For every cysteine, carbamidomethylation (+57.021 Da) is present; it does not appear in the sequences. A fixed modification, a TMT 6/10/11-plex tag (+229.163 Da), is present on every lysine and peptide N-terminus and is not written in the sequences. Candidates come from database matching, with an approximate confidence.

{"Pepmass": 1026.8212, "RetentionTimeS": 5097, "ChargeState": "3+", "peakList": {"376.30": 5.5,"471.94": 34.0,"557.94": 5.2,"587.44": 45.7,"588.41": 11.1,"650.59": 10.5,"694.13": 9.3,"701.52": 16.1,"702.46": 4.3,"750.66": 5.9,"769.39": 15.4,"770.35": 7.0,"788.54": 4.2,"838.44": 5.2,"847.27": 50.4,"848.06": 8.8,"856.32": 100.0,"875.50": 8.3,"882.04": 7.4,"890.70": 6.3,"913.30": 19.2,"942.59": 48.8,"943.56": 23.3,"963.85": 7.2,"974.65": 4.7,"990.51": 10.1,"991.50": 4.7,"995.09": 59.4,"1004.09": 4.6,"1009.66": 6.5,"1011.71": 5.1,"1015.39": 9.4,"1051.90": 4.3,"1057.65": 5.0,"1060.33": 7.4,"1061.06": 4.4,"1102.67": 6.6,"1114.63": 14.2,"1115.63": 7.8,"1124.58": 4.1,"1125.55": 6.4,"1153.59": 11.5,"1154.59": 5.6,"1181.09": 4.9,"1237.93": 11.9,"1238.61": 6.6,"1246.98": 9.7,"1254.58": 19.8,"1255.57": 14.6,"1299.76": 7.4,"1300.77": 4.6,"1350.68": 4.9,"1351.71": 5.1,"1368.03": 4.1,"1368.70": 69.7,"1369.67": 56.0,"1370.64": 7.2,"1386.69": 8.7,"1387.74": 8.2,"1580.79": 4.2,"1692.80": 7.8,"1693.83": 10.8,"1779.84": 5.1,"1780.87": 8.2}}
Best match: DQDTWDYTNPNLSGQGDPGSNPNK (0.99)
Mods: only the fixed ones | Calculated monoisotopic mass: 3077.4368 Da | Error: +1.6 ppm | Explained intensity: 77% | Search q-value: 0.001 | Protein's organism: Homo sapiens | Neutral mass: 3077.442 Da
Peak annotations:
376.30,y1
471.94,y7++
557.94,y9++
587.44,y3
650.59,y11++
694.13,y12++
701.52,y4
702.46,y4 M+1
750.66,y13++
788.54,y5
847.27,b12++
856.32,y15++
875.50,b5
890.70,b13++
913.30,y16++
942.59,y7
943.56,y7 M+1
990.51,b6
991.50,b6 M+1
1011.71,b16++
1057.65,y8
1102.67,y19++
1114.63,y9
1115.63,y9 M+1
1125.55,a7
1153.59,b7
1154.59,b7 M+1
1246.98,b21++
1254.58,b8
1255.57,b8 M+1
1299.76,y11
1300.77,y11 M+1
1350.68,b9-H2O
1351.71,b9-NH3
1368.70,b9
1369.67,b9 M+1
1386.69,y12
1387.74,y12 M+1
1692.80,b12
1693.83,y15-NH3
1779.84,b13

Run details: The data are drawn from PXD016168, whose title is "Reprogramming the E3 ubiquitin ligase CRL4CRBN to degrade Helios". Taxonomy: Homo sapiens. Digestion protease: trypsin. Measured on Orbitrap Fusion Lumos (CID). The fragment scans are low resolution (about ±0.5 m/z).